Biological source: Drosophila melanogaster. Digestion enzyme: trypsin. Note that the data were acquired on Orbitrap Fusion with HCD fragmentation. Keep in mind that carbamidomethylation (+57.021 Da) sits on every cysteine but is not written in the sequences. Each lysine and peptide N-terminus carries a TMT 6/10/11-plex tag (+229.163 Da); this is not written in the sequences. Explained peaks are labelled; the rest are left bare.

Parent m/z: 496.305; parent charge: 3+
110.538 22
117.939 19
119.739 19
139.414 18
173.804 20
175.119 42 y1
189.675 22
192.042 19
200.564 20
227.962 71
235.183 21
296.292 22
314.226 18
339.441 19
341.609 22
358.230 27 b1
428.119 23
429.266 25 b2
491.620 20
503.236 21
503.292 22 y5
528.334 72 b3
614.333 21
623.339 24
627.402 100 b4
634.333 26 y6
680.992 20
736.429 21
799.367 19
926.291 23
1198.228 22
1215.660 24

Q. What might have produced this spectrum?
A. QAVVILMGSLAR - 0.99

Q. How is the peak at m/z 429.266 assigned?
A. m/z 429.266, ion b2, the first 2 residues (QA), charge 1+.